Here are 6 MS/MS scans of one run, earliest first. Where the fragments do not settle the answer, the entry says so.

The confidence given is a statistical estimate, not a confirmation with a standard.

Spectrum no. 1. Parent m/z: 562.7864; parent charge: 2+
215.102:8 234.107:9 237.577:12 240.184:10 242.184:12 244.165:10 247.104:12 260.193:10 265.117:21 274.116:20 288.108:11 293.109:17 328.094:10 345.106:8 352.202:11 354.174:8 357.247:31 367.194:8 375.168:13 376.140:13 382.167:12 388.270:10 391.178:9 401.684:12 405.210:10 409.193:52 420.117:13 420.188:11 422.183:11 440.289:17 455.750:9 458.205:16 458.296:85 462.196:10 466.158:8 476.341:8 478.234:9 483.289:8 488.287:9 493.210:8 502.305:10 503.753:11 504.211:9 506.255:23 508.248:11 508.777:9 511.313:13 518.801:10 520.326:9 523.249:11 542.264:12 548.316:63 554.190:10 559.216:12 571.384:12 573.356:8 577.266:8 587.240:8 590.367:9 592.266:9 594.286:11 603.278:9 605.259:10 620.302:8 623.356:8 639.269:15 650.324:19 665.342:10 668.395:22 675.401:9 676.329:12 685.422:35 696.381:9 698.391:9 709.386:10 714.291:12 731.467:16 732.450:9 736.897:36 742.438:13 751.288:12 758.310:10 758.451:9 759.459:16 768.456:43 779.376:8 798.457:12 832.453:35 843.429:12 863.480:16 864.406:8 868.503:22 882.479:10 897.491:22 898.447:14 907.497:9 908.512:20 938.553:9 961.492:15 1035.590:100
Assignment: YEM[+15.9949]NLTPIK [near certain]
Molecular formula: C50H81N11O16S
Monoisotopic mass: 1123.5583 Da
Error: -0.1 ppm
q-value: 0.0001
Neutral mass: 1123.558 Da
Peak identities: y2-H2O+ = 242.184, y2+ = 260.193, a2+ = 265.117, b2+ = 293.109, y3+ = 357.247, internal M[+15.9949]NL = 375.168, y4-H2O+ = 440.289, y4+ = 458.296, internal EM[+15.9949]NL = 504.211, b4+ = 554.190, y5+ = 571.384, b5-CH4SO+ = 603.278, y6-NH3+ = 668.395, y6+ = 685.422, b6-NH3+ = 751.288, y7-CH4SO+ = 768.456, y7+ = 832.453, y8+ = 961.492

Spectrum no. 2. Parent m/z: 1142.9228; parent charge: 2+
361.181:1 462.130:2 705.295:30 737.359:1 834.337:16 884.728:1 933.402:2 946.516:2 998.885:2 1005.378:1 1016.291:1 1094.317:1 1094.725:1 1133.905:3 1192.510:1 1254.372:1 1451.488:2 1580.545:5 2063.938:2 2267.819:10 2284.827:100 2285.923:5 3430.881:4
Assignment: DC[+57.0215]ADGTDEDNC[+57.0215]VVEPC[+57.0215]SGER [very likely]
Molecular formula: C85H133N27O41S3
Monoisotopic mass: 2283.8314 Da
Error: -0.2 ppm
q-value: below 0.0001
Neutral mass: 2283.831 Da
Peak identities: y3+ = 361.181, b4+ = 462.130, y6+ = 705.295, y7+ = 834.337, y8+ = 933.402, y18++ = 1005.378, parent-H2O++ = 1133.905, y10+ = 1192.510, b13+ = 1451.488, b14+ = 1580.545, parent+ = 2284.827

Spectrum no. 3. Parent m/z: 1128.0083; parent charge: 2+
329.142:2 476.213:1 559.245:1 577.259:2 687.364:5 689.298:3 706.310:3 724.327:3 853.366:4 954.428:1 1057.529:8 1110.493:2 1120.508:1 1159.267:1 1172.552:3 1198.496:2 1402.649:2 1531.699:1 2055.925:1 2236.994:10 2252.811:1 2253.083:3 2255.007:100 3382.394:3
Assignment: QAEFTFETEDPSWSQDPLK [near certain]
Molecular formula: C101H143N23O36
Monoisotopic mass: 2254.0066 Da
Error: -2.0 ppm
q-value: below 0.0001
Neutral mass: 2254.002 Da
Peak identities: b3+ = 329.142, b4+ = 476.213, b5-H2O+ = 559.245, b5+ = 577.259, y6+ = 687.364, b6-H2O+ = 706.310, b6+ = 724.327, b7+ = 853.366, b8+ = 954.428, y9+ = 1057.529, y10+ = 1172.552, b10+ = 1198.496, y12+ = 1402.649, y13+ = 1531.699, y17+ = 2055.925, parent+ = 2255.007

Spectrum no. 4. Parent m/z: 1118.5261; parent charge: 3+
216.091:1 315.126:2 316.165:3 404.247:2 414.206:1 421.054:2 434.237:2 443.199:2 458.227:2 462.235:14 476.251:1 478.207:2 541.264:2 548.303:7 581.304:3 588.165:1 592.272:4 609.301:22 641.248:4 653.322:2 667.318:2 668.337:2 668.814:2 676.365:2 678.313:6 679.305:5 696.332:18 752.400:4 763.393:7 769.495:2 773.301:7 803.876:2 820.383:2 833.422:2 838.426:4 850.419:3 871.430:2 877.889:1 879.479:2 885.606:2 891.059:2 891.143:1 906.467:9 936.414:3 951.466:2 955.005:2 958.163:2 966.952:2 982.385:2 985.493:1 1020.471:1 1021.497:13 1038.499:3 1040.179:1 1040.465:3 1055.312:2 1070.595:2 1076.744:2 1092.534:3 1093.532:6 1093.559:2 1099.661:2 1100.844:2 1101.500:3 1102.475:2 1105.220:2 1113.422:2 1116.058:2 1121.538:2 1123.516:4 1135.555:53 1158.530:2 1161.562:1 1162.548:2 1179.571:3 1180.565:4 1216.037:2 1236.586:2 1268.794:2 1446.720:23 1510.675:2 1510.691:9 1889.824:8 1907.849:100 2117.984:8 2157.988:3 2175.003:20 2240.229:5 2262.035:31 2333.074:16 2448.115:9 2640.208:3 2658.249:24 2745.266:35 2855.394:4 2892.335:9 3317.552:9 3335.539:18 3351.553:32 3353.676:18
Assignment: SNLFFSPLDASGPLPGDQSSSNPSTSSQGSSGLK [near certain]
Molecular formula: C142H221N39O55
Monoisotopic mass: 3352.5695 Da
Error: -3.9 ppm
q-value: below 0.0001
Neutral mass: 3352.556 Da
Peak identities: y4+ = 404.247, a4+ = 434.237, b4+ = 462.235, y6+ = 548.303, a5+ = 581.304, b5-NH3+ = 592.272, b5+ = 609.301, a6+ = 668.337, y14++ = 668.814, y7+ = 676.365, b6-H2O+ = 678.313, b6-NH3+ = 679.305, b6+ = 696.332, y8+ = 763.393, y9+ = 850.419, b8+ = 906.467, y10+ = 951.466, b9+ = 1021.497, y11+ = 1038.499, b10+ = 1092.534, y12+ = 1135.555, y25-NH3++ = 1158.530, b11-H2O+ = 1161.562, b11-NH3+ = 1162.548, b11+ = 1179.571, b11+ iso1 = 1180.565, y26-NH3++ = 1216.037, b12+ = 1236.586, b14+ = 1446.720, y16+ = 1510.691, y20-H2O+ = 1889.824, y20+ = 1907.849, y22+ = 2117.984, y23-NH3+ = 2157.988, y23+ = 2175.003, y24+ = 2262.035, y25+ = 2333.074, y26+ = 2448.115, y28-H2O+ = 2640.208, y28+ = 2658.249, y29+ = 2745.266, y30+ = 2892.335

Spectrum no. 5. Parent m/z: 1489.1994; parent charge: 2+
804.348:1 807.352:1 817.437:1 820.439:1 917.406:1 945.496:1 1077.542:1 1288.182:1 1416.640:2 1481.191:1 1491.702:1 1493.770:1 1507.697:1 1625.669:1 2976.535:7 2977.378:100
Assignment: AEDYPIDLYFLMDLSDMQTNLENVK [toss-up]
Neutral mass: 2976.384 Da
Peak identities: b7+ = 804.348, y7+ = 817.437, y8+ = 945.496, parent+ = 2977.378

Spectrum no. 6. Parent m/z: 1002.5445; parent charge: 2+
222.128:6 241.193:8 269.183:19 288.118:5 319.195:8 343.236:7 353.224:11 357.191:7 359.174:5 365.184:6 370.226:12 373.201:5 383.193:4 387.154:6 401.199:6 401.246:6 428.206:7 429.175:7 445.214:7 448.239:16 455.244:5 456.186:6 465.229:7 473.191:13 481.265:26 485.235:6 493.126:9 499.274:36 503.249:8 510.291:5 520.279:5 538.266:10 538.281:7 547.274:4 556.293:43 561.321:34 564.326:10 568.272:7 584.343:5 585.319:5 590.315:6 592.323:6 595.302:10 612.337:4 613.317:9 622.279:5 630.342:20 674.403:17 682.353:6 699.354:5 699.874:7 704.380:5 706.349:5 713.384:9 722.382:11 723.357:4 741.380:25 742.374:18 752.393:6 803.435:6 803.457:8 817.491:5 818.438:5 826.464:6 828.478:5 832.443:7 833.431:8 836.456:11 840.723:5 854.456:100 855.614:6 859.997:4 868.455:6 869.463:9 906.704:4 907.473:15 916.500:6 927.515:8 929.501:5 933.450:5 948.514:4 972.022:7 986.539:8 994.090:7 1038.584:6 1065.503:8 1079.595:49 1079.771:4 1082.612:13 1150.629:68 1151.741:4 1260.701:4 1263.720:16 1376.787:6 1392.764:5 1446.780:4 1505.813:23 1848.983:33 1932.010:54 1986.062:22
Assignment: IHHPQQLQLVPTSPPSPK [toss-up]
Neutral mass: 2003.074 Da
Peak identities: y9++ = 455.244, a5+ = 585.319, b5-H2O+ = 595.302, y6+ = 612.337, b5+ = 613.317, y7+ = 713.384, b6-H2O+ = 723.357, b6+ = 741.380, a7+ = 826.464, b7-H2O+ = 836.456, b7+ = 854.456, b17++ = 929.501, y11+ = 1150.629, y12+ = 1263.720, b12+ = 1392.764

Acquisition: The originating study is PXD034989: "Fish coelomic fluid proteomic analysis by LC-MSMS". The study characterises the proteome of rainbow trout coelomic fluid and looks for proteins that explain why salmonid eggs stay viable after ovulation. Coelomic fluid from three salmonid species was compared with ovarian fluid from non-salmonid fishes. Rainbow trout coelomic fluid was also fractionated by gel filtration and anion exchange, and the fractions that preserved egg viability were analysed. Digestion of the proteins employed trypsin. Spectrometer: timsTOF Pro.